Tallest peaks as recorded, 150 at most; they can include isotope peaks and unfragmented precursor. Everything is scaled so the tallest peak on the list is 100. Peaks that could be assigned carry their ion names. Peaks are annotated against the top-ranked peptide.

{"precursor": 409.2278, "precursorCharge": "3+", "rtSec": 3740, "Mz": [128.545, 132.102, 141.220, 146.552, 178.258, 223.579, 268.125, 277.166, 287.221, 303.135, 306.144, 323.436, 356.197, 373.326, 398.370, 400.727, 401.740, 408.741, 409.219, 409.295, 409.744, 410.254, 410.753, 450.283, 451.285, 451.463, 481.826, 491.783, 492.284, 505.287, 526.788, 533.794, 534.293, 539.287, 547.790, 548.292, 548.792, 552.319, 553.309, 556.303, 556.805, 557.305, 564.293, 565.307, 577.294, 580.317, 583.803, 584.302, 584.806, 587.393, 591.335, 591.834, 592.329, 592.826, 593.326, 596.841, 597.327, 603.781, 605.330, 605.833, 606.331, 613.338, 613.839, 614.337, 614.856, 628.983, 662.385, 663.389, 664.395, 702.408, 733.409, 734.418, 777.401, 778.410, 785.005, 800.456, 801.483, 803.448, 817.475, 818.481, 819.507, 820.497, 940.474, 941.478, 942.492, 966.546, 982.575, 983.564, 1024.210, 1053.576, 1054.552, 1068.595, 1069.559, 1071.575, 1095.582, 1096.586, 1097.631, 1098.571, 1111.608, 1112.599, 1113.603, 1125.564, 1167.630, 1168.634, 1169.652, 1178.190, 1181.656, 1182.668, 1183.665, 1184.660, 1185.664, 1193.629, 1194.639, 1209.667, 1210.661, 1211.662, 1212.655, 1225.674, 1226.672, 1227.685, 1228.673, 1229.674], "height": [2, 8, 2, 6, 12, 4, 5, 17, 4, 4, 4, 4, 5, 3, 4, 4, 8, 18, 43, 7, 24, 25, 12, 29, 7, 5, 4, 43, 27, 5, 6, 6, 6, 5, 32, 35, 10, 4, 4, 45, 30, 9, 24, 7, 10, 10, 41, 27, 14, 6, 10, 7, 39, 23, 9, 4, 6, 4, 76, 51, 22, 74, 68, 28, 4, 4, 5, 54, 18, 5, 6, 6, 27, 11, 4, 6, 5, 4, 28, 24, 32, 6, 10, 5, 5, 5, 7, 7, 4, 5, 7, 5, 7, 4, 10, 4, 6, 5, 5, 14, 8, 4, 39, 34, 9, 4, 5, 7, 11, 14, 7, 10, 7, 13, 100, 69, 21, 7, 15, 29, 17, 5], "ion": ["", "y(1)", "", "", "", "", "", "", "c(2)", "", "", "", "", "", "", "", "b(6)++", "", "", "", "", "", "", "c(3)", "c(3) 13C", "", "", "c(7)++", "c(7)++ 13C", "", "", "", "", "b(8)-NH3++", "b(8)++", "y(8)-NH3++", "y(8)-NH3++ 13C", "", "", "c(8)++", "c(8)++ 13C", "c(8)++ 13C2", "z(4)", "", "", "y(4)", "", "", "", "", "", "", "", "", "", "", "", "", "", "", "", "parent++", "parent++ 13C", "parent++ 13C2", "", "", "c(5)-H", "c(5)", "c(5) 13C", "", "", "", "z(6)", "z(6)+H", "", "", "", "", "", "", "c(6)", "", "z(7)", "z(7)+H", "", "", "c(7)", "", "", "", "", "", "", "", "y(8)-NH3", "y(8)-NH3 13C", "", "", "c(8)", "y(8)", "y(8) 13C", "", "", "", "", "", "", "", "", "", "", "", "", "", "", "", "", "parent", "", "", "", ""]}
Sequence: LRYNVRYEL
Confidence in the match: confident, 99%
Alternative assignments: none in contention
PTMs: none; Elemental formula: C56H88N16O15; Theoretical neutral mass: 1224.6615 Da; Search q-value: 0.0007; Precursor neutral mass: 1224.662 Da; Stretches of unproven order: N4-V5

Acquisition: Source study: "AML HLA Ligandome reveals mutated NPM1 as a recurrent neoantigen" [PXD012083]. Species: Homo sapiens. Conditions of this sample: clinical group: acute myeloid leukemia; extract: HLA-bound peptides (immunoprecipitation). The peptides were not produced by a protease digestion step. These are EThcD spectra.